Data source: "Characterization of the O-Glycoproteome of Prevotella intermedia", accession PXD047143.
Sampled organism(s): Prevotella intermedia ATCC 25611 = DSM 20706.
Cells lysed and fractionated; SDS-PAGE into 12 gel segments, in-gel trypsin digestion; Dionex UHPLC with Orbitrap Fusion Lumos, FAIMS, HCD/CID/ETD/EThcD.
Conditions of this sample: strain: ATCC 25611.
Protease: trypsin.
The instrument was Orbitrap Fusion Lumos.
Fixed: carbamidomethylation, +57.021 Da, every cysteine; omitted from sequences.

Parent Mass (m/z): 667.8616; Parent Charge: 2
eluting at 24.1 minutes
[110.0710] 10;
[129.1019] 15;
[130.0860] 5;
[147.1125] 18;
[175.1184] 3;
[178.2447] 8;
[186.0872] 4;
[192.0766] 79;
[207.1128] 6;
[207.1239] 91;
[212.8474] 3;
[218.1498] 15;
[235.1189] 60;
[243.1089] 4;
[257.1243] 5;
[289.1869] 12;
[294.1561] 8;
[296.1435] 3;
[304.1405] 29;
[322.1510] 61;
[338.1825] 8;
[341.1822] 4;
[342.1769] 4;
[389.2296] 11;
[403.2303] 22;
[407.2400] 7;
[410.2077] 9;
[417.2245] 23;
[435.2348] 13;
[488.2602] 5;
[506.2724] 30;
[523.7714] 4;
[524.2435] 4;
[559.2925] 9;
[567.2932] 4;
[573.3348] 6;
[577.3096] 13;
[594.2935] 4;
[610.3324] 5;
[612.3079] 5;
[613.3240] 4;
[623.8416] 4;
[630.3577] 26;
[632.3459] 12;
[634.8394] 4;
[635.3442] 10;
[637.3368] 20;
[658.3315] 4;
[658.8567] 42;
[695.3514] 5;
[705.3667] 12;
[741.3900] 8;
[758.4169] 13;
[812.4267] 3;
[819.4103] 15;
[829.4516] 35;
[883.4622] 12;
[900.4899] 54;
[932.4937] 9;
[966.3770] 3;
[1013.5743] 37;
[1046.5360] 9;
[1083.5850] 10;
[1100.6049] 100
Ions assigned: y1 147.1125, y2 218.1498, y3 289.1869, y4 403.2303, y6 573.3348, y7 630.3577, y8 758.4169, y9 829.4516, y10 900.4899, y11 1013.5743, y12 1100.6049, b2 235.1189, b3 322.1510, b4 435.2348, b5 506.2724, b6 577.3096, b7 705.3667, b9 819.4103, b9²⁺ 410.2077, b10 932.4937, b11 1046.5360, b11²⁺ 523.7714, b12²⁺ 559.2925, y1-H2O 129.1019, y1-NH3 130.0860, y7-NH3 613.3240, y8-NH3 741.3900, y9-NH3 812.4267, y10-NH3 883.4622, y12-NH3 1083.5850, y13-H2O²⁺ 610.3324, b3-H2O 304.1405, b4-H2O 417.2245, b5-H2O 488.2602, a2 207.1239, a3 294.1561, a4 407.2400, prec-H2O²⁺ 658.8567, int QG 186.0872, int QGG 243.1089, int AQG 257.1243, int HSI 338.1825, int GGIN 342.1769, imm. H 110.0710
Suggested sequence: [Delta:H(2)C(2)]-AHSIAAQGGINAAK
Estimated probability: 75%
Lower-ranked matches: something else (25%)
Measured neutral mass: 1333.709 Da